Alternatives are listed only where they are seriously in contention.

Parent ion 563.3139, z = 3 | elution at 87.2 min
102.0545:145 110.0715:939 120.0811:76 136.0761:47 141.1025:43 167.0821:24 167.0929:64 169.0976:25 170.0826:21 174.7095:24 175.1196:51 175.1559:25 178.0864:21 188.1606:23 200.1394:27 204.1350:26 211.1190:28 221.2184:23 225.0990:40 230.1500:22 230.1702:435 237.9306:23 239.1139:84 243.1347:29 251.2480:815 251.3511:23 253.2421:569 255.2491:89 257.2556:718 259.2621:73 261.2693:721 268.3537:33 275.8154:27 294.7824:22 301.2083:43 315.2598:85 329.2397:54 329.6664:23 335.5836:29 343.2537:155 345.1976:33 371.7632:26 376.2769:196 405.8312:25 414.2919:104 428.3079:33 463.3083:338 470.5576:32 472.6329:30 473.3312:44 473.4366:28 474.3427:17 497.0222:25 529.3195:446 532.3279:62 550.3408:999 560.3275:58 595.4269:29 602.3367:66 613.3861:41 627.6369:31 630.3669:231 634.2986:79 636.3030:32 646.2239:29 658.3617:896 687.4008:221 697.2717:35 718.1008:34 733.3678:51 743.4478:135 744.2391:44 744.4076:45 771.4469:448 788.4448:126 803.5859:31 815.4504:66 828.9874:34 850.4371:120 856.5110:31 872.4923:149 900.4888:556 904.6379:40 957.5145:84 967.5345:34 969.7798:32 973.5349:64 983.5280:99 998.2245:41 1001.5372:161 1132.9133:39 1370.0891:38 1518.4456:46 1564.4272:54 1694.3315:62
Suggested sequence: (tmt)-LADELETHSSK(tmt)
Confidence in the match: confident, 99%
Formula: C67[13C]8H124N16[15N]2O25
Monoisotopic mass: 1686.9194 Da
Error: +0.3 ppm
Matched intensity: 56%
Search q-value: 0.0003
From protein: Prolyl 4-hydroxylase (MGAL_10B047897, A0A8B6BN60)
Position in protein: 59-69
Observed mass: 1686.920 Da
Peak annotations: 376.2769 -> y1+, 463.3083 -> y2+, 550.3408 -> y3+, 687.4008 -> y4+, 788.4448 -> y5+, 343.2537 -> b1+, 414.2919 -> b2+, 529.3195 -> b3+, 658.3617 -> b4+, 771.4469 -> b5+, 900.4888 -> b6+, 1001.5372 -> b7+, 532.3279 -> y3-H2O+, 983.5280 -> b7-H2O+, 315.2598 -> a1+, 630.3669 -> a4+, 743.4478 -> a5+, 872.4923 -> a6+, 211.1190 -> int(TH-CO), 225.0990 -> int(HS), 239.1139 -> int(TH), 243.1347 -> int(EL), 102.0545 -> imm. E, 110.0715 -> imm. H, 230.1702 -> tag ion
Apparently also in the isolation window: (tmt)-VTGDAAAHVLC(cam)ADR, 3+, precursor 562.29. Ions: 175.1196 -> y1+, 602.3367 -> b4+, 634.2986 -> y5+, 733.3678 -> y6+, 744.4076 -> b6+, 815.4504 -> b7+

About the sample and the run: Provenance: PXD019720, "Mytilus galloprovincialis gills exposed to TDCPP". The specimen is from Mytilus galloprovincialis. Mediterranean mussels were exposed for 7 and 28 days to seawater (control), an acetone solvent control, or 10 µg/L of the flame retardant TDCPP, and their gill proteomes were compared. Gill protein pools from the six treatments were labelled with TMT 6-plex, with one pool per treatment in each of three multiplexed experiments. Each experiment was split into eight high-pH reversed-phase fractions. Sample details: run type: fraction series; material: gills; mixed conditions: control, solvent control (acetone) and TDCPP 10 µg/L at 7 and 28 days; extract: high pH reversed-phase peptide fraction; fraction: fraction 4. The digestion used trypsin. MS/MS acquired on LTQ Orbitrap Elite.